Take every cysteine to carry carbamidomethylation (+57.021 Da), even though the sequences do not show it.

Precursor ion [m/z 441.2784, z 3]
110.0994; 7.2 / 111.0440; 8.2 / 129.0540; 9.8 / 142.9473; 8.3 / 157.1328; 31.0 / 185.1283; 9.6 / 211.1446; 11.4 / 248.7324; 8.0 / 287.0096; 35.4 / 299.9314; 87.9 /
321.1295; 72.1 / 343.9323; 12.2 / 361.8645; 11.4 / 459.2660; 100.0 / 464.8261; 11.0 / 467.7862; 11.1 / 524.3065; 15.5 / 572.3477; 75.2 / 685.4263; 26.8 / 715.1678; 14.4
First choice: ALEPLLLLGQVR (90%)
Mods: none
Molecular formula: C61H108N16O16
Calculated mass: 1320.8129 Da
Precursor mass error: +0.3 ppm
Explained intensity: 48%
Backbone bonds with an ion: 5 of 11
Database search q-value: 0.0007
Peak assignments: 157.1328 (a2), 185.1283 (b2), 211.1446 (PL internal), 459.2660 (y4), 524.3065 (b5), 572.3477 (y5), 685.4263 (y6)

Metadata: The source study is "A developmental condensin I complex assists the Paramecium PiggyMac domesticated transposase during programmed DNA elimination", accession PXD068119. The sample originates from Paramecium tetraurelia. Proteins were proteolysed with trypsin. For these measurements the instrument was timsTOF Pro 2.